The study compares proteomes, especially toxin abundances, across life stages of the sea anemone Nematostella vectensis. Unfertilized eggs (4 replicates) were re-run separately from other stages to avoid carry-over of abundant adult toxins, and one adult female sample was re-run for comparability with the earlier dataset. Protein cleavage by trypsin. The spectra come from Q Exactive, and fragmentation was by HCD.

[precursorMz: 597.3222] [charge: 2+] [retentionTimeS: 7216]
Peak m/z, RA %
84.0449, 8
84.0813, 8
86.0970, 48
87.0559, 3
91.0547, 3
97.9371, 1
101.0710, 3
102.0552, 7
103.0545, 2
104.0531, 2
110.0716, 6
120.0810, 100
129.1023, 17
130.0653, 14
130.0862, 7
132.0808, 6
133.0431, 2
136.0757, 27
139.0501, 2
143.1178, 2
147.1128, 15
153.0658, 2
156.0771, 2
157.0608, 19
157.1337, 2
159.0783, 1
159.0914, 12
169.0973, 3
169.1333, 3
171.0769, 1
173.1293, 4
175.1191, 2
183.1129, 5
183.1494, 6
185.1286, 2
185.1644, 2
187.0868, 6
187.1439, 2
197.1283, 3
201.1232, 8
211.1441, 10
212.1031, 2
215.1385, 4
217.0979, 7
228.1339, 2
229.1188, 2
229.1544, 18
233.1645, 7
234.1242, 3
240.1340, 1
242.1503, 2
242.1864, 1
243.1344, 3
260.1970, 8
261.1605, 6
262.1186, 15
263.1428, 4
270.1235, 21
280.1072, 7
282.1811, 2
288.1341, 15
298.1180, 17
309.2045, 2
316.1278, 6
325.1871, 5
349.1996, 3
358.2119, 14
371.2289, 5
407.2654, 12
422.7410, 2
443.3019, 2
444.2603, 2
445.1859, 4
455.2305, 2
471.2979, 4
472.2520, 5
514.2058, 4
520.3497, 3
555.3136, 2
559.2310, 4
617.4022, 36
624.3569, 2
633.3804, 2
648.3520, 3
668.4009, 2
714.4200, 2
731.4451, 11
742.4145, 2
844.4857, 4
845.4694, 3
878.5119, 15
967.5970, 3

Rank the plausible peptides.
EWFNPLFLK (near certain, 99%)

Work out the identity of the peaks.
- y1, 147.1128
- y2, 260.1970
- y3, 407.2654
- y4, 520.3497
- y5, 617.4022
- y5++, 309.2045
- y6, 731.4451
- y7, 878.5119
- b2, 316.1278
- y1-H2O, 129.1023
- y1-NH3, 130.0862
- y2-H2O, 242.1864
- y6-NH3, 714.4200
- b2-H2O, 298.1180
- b3-H2O, 445.1859
- b4-H2O, 559.2310
- a1, 102.0552
- a2, 288.1341
- internal-PL-CO, 183.1494
- internal-PL, 211.1441
- internal-NP, 212.1031
- internal-LF-CO, 233.1645
- internal-FN-CO, 234.1242
- internal-LF, 261.1605
- internal-FN, 262.1186
- internal-NPL, 325.1871
- internal-PLF, 358.2119
- internal-PLFL, 471.2979
- internal-FNPL, 472.2520
- immonium E-H2O, 84.0449
- immonium K-NH3, 84.0813
- immonium L/I, 86.0970
- immonium N, 87.0559
- immonium F, 120.0810
- immonium W, 159.0914

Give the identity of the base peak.
The ion immonium F gives the peak at m/z 120.0810; it corresponds to the immonium ion of phenylalanine.

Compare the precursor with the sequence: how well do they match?
The theoretical m/z is 597.3213, which gives an error of +1.5 ppm.